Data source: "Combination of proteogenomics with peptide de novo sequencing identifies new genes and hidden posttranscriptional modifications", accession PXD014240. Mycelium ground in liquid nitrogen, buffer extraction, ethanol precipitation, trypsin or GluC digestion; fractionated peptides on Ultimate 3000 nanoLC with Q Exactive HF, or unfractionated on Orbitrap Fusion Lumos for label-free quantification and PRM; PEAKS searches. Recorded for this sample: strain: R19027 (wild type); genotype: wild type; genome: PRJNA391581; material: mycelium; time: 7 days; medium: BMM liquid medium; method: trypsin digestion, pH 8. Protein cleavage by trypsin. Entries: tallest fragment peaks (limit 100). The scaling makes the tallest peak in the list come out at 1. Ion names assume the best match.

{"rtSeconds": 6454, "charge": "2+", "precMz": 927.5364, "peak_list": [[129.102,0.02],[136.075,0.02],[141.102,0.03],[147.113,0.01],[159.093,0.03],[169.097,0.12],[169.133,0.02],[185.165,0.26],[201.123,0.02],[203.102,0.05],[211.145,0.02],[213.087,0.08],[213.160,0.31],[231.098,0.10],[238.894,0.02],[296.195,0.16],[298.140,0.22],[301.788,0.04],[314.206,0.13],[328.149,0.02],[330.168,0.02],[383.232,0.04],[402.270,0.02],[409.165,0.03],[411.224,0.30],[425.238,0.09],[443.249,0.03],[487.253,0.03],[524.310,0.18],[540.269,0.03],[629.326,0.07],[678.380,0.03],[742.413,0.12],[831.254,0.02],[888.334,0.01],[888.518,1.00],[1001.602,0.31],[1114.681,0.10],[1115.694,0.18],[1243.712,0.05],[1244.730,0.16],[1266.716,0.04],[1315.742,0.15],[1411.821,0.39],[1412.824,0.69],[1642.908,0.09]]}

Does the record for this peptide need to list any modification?
No, none to report.

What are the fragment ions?
* 888.518 = y8
* 1411.821 = y13
* 213.160 = b2
* 1001.602 = y9
* 411.224 = internal PAEI
* 185.165 = a2
* 298.140 = internal EPA
* 524.310 = internal PAEII
* 296.195 = b3-H2O
* 314.206 = b3
* 169.097 = internal PA
* 231.098 = internal TE
* 1114.681 = y10
* 425.238 = b4-H2O
* 213.087 = internal TE-H2O
* 629.326 = internal PLFEAA
* 203.102 = internal TE-CO
* 141.102 = internal PA-CO
* 678.380 = y6
* 487.253 = internal PLFE
* 443.249 = b4
* 328.149 = internal TEP
* 402.270 = y4
* 330.168 = internal VTE
* 201.123 = internal VT
* 211.145 = internal IP
* 129.102 = y1-H2O
* 147.113 = y1

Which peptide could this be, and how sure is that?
{"LVTEPAEIIPLFEAALK": 0.99}